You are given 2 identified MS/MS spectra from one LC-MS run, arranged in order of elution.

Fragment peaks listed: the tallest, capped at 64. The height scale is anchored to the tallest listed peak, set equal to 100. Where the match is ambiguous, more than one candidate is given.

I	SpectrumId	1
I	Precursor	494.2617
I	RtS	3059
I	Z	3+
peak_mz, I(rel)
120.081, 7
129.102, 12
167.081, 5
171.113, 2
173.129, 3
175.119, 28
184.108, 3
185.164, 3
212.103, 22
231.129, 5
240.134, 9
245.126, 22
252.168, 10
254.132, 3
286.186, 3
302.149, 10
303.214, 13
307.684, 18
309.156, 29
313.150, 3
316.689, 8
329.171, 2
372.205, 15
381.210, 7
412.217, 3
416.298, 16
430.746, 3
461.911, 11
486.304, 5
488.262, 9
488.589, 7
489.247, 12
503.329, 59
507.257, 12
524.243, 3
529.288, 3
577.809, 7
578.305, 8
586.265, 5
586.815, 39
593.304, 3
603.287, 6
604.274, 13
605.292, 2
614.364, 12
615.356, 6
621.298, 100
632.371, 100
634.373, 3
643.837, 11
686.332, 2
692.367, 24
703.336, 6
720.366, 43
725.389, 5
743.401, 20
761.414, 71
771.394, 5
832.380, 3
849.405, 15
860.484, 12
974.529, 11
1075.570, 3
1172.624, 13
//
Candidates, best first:
#1 PPNPTNVEESLKR, 99%
Modified residues: none
Formula: C63H105N19O22
Precursor error: -3.3 ppm
Cleavages seen: 12 of 12
Protein: Tropomodulin-3 (TMOD3, Q9NYL9)
Location: 180-192
Peaks accounted for: 621.298 is b6+ | 632.371 is y5+ | 761.414 is y6+ | 503.329 is y4+ | 720.366 is b7+ | 586.815 is y10++ | 309.156 is b3+ | 175.119 is y1+ | 692.367 is y12++ | 212.103 is int. PN | 743.401 is y6-H2O+ | 307.684 is y5-H2O++ | 416.298 is y3+ | 849.405 is b8+ | 372.205 is y6-H2O++ | 1172.624 is y10+ | 303.214 is y2+ | 604.274 is b6-NH3+ | 860.484 is y7+ | 614.364 is y5-H2O+ | 507.257 is b5+ | 489.247 is b5-H2O+ | 643.837 is y11++ | 461.911 is y12+++ | 974.529 is y8+ | 252.168 is y4++ | 488.262 is prec-H2O+++ | 316.689 is y5++ | 578.305 is y10-NH3++ | 488.589 is prec-NH3+++ | 577.809 is y10-H2O++ | 381.210 is y6++ | 703.336 is b7-NH3+ | 603.287 is b6-H2O+ | 486.304 is y4-NH3+ | 524.243 is int. PNPTN | 286.186 is y2-NH3+ | 832.380 is b8-NH3+ | 313.150 is int. NPT | 593.304 is a6+ | 184.108 is int. PN-CO | 1075.570 is y9+ | 529.288 is y9-H2O++ | 412.217 is int. PTNV | 430.746 is y7++

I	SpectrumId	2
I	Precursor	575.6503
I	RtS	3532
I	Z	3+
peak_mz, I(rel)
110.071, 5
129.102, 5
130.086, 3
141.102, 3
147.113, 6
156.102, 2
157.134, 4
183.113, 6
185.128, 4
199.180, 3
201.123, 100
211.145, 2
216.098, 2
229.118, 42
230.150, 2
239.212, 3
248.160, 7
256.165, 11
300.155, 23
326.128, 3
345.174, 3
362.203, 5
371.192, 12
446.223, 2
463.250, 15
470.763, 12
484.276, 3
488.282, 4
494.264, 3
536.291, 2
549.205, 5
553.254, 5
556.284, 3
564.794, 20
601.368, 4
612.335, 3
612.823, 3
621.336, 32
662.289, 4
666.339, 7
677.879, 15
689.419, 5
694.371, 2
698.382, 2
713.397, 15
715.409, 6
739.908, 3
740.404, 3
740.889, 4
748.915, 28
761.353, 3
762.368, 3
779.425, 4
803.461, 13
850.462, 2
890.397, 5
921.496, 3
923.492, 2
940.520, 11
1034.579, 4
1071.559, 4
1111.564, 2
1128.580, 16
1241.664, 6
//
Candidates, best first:
#1 DLAAILGMHNLITNTK, 99%
Modified residues: none
Formula: C75H129N21O23S
Precursor error: -0.0 ppm
Cleavages seen: 13 of 15
Protein: Tropomodulin-3 (TMOD3, Q9NYL9)
Location: 133-148
Peaks accounted for: 201.123 is a2+ | 229.118 is b2+ | 621.336 is y11++ | 748.915 is y14++ | 300.155 is b3+ | 564.794 is y10++ | 1128.580 is y10+ | 713.397 is y13++ | 677.879 is y12++ | 463.250 is y4+ | 803.461 is y7+ | 371.192 is b4+ | 470.763 is y8++ | 940.520 is y8+ | 256.165 is int. LAA | 248.160 is y2+ | 1241.664 is y11+ | 147.113 is y1+ | 110.071 is imm. H | 689.419 is y6+ | 362.203 is y3+ | 129.102 is y1-H2O+ | 157.134 is int. LA-CO | 185.128 is int. LA | 1071.559 is y9+ | 612.823 is y11-NH3++ | 556.284 is y10-NH3++ | 612.335 is y11-H2O++ | 130.086 is y1-NH3+ | 740.404 is y14-NH3++ | 326.128 is int. GMH | 484.276 is b5+ | 345.174 is y3-NH3+ | 739.908 is y14-H2O++ | 230.150 is y2-H2O+ | 923.492 is y8-NH3+ | 216.098 is int. TN | 446.223 is y4-NH3+ | 1111.564 is y10-NH3+

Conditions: Sample species: Homo sapiens. Fragmentation method: HCD.